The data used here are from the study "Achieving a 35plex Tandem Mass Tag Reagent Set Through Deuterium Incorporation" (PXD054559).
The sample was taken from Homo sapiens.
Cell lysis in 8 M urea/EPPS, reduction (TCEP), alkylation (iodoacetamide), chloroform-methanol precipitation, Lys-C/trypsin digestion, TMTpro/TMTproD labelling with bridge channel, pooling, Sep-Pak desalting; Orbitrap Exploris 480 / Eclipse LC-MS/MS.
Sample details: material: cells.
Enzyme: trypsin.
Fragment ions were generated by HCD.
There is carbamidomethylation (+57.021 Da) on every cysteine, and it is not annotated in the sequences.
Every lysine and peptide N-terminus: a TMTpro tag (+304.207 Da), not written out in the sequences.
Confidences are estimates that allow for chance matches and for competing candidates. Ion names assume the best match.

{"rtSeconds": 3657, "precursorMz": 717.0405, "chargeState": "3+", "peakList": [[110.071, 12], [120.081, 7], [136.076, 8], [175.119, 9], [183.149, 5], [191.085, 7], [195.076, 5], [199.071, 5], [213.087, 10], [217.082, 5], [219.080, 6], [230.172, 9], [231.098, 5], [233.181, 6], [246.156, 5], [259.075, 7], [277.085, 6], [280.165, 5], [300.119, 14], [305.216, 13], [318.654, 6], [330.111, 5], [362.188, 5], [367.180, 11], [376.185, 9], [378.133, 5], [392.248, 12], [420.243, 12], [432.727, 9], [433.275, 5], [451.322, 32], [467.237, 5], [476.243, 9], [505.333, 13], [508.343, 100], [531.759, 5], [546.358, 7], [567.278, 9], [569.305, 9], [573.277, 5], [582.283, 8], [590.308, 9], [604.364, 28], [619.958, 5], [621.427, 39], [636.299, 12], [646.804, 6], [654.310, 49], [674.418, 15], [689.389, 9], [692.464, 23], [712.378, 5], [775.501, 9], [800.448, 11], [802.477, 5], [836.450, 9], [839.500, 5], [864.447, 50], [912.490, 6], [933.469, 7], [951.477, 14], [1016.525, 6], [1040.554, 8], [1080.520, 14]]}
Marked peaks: 451.322 (y1), 508.343 (y2), 621.427 (y3), 692.464 (y4), 839.500 (y5), 420.243 (b1), 567.278 (b2), 654.310 (b3), 864.447 (b5), 951.477 (b6), 1080.520 (b7), 775.501 (y5-CH4SO), 590.308 (b3-CH4SO), 636.299 (b3-H2O), 800.448 (b5-CH4SO), 933.469 (b6-H2O), 1016.525 (b7-CH4SO), 392.248 (a1), 836.450 (a5), 191.085 (int(M[Oxidation]A-CO)), 199.071 (int(SE-H2O)), 213.087 (int(ET-H2O)), 217.082 (int(SE)), 219.080 (int(M[Oxidation]A)), 231.098 (int(ET)), 259.075 (int(EM[Oxidation]-H2O)), 277.085 (int(EM[Oxidation])), 378.133 (int(TEM[Oxidation])), 305.216 (whole tag)
Top hit: DM[Oxidation]SPLSETEM[Oxidation]ALGK
Conf.: 0.99
Elemental formula: C78[13C]14H155N17[15N]4O32S2; Calculated mass: 2148.0940 Da; Explained intensity: 63%; Bonds covered: 11 of 13; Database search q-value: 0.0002; Protein: Microtubule-associated protein 4 (MAP4, P27816); Residues: 505-518; Organism: Homo sapiens; Stretches of unproven order: P4-L5, T8-E9